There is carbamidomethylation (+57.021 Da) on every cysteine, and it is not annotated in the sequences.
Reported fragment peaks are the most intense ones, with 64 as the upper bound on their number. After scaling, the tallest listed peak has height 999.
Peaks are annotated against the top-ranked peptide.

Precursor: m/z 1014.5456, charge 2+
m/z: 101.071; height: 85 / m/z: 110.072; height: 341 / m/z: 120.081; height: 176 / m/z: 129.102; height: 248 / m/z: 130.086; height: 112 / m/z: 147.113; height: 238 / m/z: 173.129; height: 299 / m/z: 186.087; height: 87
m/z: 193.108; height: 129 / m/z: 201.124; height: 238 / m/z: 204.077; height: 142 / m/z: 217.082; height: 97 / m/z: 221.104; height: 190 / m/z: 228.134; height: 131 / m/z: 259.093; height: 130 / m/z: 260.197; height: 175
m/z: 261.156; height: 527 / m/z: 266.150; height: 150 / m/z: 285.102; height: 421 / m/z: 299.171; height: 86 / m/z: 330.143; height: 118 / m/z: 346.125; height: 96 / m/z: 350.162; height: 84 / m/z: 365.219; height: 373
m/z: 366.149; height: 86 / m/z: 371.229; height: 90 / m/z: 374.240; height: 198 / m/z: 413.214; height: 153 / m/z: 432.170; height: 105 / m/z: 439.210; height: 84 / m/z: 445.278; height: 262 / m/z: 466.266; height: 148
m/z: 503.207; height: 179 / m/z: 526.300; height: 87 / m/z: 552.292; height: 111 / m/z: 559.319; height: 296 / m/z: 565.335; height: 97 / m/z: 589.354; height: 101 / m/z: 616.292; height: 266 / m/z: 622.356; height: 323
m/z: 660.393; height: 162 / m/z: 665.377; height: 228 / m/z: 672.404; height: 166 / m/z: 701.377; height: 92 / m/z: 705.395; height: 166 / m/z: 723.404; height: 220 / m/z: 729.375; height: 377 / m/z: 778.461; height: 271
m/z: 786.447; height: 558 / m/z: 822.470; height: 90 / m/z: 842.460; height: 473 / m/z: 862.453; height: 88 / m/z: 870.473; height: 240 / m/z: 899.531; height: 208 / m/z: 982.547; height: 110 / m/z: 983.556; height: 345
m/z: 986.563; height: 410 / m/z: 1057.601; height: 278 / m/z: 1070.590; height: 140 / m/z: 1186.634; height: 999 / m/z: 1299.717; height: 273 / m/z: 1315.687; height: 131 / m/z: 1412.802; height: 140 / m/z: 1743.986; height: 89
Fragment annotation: y1 147.113 | y2 260.197 | y5 589.354 | y6 660.393 | y8 862.453 | y11 1186.634 | y12 1299.717 | y13 1412.802 | y16 1743.986 | b2 285.102 | b3 432.170 | b4 503.207 | b5 616.292 | b6 729.375 | b7 842.460 | y1-H2O 129.102 | y1-NH3 130.086 | y3-H2O 371.229 | b2-CH4SO 221.104 | b4-CH4SO 439.210 | b5-CH4SO 552.292 | b6-CH4SO 665.377 | b7-CH4SO 778.461 | a6 701.377 | p-CH4SO++ 982.547 | M[+15.9949]FA internal 366.149 | imm H 110.072 | imm F 120.081
Best match: HM[+15.9949]FALLLPNISDASIELK, very high, 99%
Mods: oxidation on M2 | Chemical formula: C92H150N22O27S | Intensity explained: 46% | Bonds covered: 11 of 17 | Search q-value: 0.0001 | Protein's organism: Mus musculus
Another precursor seems to contribute: TVPPAVTGVTFLSGGQSEEEASINLNAINK [z=3] - b2 201.124 | y2 261.156 | y3 374.240 | y4 445.278 | b5 466.266 | y5 559.319 | b6 565.335 | y6 672.404 | b8 723.404 | y7 786.447 | b9 822.470 | y8 899.531 | y9 986.563 | y10 1057.601 | b11 1070.590 | y12 1315.687

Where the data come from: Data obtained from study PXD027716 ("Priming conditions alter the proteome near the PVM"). Origin (species): Mus musculus. Recorded for this sample: strain: T. gondii ME49 expressing GFP and luciferase; material: bone marrow-derived dendritic cells; treatment: Toxoplasma gondii infection; time: 2 h post-infection. Protease: trypsin. The peptide ions were fragmented by HCD; the mass spectrometer was Q Exactive HF.